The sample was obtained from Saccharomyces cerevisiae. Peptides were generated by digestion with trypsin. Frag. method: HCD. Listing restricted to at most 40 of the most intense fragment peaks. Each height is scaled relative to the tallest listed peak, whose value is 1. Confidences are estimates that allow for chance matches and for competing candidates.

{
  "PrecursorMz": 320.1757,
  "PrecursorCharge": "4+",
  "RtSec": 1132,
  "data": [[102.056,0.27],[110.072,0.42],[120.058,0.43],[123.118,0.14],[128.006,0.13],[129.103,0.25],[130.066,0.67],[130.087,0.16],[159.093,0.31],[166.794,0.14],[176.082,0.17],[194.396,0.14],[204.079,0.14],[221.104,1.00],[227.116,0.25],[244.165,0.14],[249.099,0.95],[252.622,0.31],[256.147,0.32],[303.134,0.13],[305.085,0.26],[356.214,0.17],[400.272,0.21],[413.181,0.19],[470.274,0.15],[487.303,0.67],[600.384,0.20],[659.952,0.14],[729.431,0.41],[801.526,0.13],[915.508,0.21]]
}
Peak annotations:
249.099  b2-17
487.303  y4
110.072  immonium H
729.431  y6
159.093  immonium W
102.056  immonium E
129.103  y1-18
400.272  y3
915.508  y7
600.384  y5
413.181  internal PWE
356.214  y6-18(2+)
130.087  y1-17
470.274  y4-17
244.165  y2
Top candidate: QHPWELSRPK
Reliability: almost certain
Modifications: none | Backbone bonds with an ion: 6 of 9 | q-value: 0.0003 | Protein: Small ribosomal subunit protein mS23 (RSM25, P40496) | Observed mass: 1276.674 Da